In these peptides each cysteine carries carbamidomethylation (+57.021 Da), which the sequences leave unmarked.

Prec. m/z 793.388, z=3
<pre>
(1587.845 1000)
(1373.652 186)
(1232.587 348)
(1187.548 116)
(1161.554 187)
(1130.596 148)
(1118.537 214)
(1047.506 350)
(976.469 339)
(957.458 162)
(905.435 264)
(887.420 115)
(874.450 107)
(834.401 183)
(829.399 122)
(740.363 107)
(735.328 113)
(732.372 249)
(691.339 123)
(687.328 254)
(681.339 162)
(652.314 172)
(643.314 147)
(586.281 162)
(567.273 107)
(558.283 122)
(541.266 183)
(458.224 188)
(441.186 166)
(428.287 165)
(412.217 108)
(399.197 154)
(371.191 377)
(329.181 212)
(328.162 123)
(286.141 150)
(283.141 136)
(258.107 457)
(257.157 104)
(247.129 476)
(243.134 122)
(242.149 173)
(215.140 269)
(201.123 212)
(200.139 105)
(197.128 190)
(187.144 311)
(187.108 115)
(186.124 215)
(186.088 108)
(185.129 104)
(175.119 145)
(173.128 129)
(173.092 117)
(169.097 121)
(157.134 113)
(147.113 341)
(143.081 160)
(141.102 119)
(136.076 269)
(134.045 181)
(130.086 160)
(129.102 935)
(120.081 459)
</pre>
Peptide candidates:
- GKFTADDVAAAAGGAAATGASLQEID - high
Formula: C100H160N28O39 | Calculated mass: 2377.1397 Da | Species: Brachypodium distachyon | Residues the ladder does not order: G1-K2, F3-D7, A16-E24
Assigned peaks: immonium F 120.081, y1+ 134.045, b2-NH3+ 169.097, internal-AGG 186.088, b2+ 186.124, internal-VAA 242.149, y2+ 247.129, internal-DVA 286.141, internal-SLQ 329.181, internal-LQE 371.191, internal-SLQE 458.224, b15-H2O++ 643.314, b15++ 652.314, b7+ 735.328, b20-NH3++ 829.399, b8+ 834.401, b9-H2O+ 887.420, b9+ 905.435, b10+ 976.469, b11+ 1047.506, b12+ 1118.537, b14+ 1232.587

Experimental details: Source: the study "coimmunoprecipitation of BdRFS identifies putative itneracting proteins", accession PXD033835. Source organism: Brachypodium distachyon. Sample details: material: leaf; health: healthy; extract: co-immunoprecipitation eluate, in-gel trypsin digest. The protease here was trypsin. Analysis was carried out on Q Exactive HF. The software merged each recognised isotope cluster into one peak at charge 1.